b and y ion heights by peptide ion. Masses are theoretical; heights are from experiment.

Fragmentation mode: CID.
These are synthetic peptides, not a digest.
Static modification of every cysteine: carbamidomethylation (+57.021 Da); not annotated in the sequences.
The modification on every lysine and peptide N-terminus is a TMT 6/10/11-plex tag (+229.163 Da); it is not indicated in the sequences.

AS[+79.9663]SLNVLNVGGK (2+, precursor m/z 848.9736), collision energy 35
[301.207, 90] b1
[376.276, 170] y1
[433.297, 90] y2
[458.295, 20] y7++
[468.206, 90] b2
[490.319, 559] y3
[555.238, 40] b3
[571.858, 40] y9++
[589.387, 310] y4
[668.322, 110] b4
[703.430, 739] y5
[782.365, 430] b5
[816.514, 999] y6
[881.433, 270] b6
[915.582, 310] y7
[994.517, 220] b7
[1029.625, 420] y8
[1108.560, 150] b8
[1142.709, 160] y9
[1207.629, 300] b9
[1229.741, 559] y10
[1264.650, 50] b10
[1321.672, 40] b11
[1396.740, 20] y11

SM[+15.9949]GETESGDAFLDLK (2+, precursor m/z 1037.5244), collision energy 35
[376.276, 182] y1
[489.360, 999] y2
[604.387, 182] y3
[717.471, 91] y4
[864.539, 91] y5
[880.392, 182] b6
[935.576, 999] y6
[1107.625, 91] y8
[1139.472, 636] b9
[1194.657, 272] y9
[1424.747, 182] y11
[1470.662, 91] b12
[1585.689, 636] b13
[1698.773, 91] b14

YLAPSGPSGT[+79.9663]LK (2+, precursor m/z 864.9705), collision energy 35
[376.276, 220] y1
[393.234, 180] b1
[456.244, 30] y6++
[489.360, 410] y2
[506.318, 430] b2
[528.270, 70] y8++
[576.797, 70] y9++
[577.355, 999] b3
[612.315, 40] y10++
[668.857, 20] y11++
[670.374, 40] y3
[674.407, 60] b4
[727.395, 30] y4
[761.440, 180] b5
[814.427, 90] y5
[818.461, 160] b6
[911.480, 60] y6
[915.514, 20] b7
[968.502, 70] y7
[1002.546, 40] b8
[1055.534, 270] y8
[1059.567, 40] b9
[1152.586, 420] y9
[1223.623, 70] y10
[1240.581, 10] b10
[1336.708, 70] y11
[1353.665, 30] b11

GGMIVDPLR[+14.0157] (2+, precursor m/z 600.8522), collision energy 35
[189.135, 60] y1
[302.219, 20] y2
[344.213, 10] b2
[399.271, 859] y3
[475.254, 30] b3
[514.298, 10] y4
[588.338, 40] b4
[687.406, 30] b5
[726.451, 10] y6
[802.433, 999] b6
[899.486, 30] b7
[914.513, 10] y8
[1012.570, 50] b8

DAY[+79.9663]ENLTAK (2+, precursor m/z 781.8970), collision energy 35
[331.226, 20] y4++
[345.197, 939] b1
[376.276, 919] y1
[388.247, 100] y5++
[416.234, 220] b2
[447.313, 869] y2
[548.361, 859] y3
[659.264, 390] b3
[661.445, 519] y4
[775.488, 310] y5
[788.307, 230] b4
[902.349, 659] b5
[904.530, 370] y6
[1015.434, 719] b6
[1116.481, 130] b7
[1147.560, 270] y7
[1187.518, 320] b8
[1218.597, 999] y8

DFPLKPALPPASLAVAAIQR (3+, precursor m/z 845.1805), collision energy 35
[345.197, 90] b1
[487.299, 20] y4
[492.266, 80] b2
[530.334, 380] b5++
[548.827, 20] y11++
[558.336, 40] y5
[578.860, 40] b6++
[589.318, 20] b3
[597.354, 340] y12++
[614.379, 450] b7++
[657.404, 410] y6
[670.921, 999] b8++
[702.402, 40] b4
[719.447, 70] b9++
[728.441, 70] y7
[737.941, 20] y15++
[803.492, 30] b11++
[903.550, 30] b13++
[916.570, 30] y16++
[928.557, 40] y9
[939.069, 60] b14++
[973.112, 10] y17++
[988.603, 40] b15++
[999.595, 30] y10
[1021.638, 90] y18++
[1024.121, 40] b16++
[1059.660, 90] b5
[1095.172, 120] y19++
[1096.647, 160] y11
[1180.211, 30] b19++
[1193.700, 729] y12
[1227.750, 20] b7
[1306.784, 40] y13
[1340.834, 170] b8
[1474.874, 140] y15

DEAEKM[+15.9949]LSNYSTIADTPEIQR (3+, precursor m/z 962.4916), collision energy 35
[345.197, 118] b1
[416.262, 118] y3
[474.240, 59] b2
[516.292, 59] b5++
[642.357, 176] y5
[646.352, 59] b7++
[674.319, 118] b4
[689.868, 59] b8++
[743.405, 999] y6
[746.890, 176] b9++
[828.421, 235] b10++
[854.431, 118] y15++
[858.432, 235] y7
[871.937, 118] b11++
[922.461, 235] b12++
[929.469, 940] y8
[979.003, 176] b13++
[1014.522, 118] b14++
[1031.577, 118] b5
[1042.553, 118] y9
[1072.035, 999] b15++
[1106.578, 118] y17++
[1122.559, 118] b16++
[1143.600, 118] y10
[1206.618, 59] y19++
[1230.632, 235] y11
[1235.607, 59] b18++
[1271.139, 59] y20++
[1356.178, 59] b20++
[1393.696, 59] y12
[1507.739, 59] y13

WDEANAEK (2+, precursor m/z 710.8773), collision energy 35
[345.703, 20] y4++
[376.276, 759] y1
[416.250, 190] b1
[445.743, 20] y6++
[503.256, 20] y7++
[505.318, 360] y2
[531.276, 999] b2
[576.355, 340] y3
[660.319, 500] b3
[690.398, 250] y4
[731.356, 170] b4
[761.435, 450] y5
[845.399, 310] b5
[890.478, 979] y6
[916.436, 280] b6
[1005.505, 559] y7
[1045.479, 609] b7

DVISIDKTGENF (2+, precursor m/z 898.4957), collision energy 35
[345.197, 400] b1
[444.266, 350] b2
[557.350, 380] b3
[567.241, 20] y5
[615.379, 200] b7++
[620.325, 10] y9++
[644.382, 270] b4
[665.903, 240] b8++
[694.414, 120] b9++
[757.466, 110] b5
[758.935, 689] b10++
[815.956, 549] b11++
[872.493, 939] b6
[924.499, 999] y6
[1039.526, 310] y7
[1152.610, 130] y8
[1229.751, 50] b7
[1239.642, 509] y9
[1330.798, 10] b8
[1352.726, 240] y10
[1451.794, 170] y11
[1516.862, 10] b10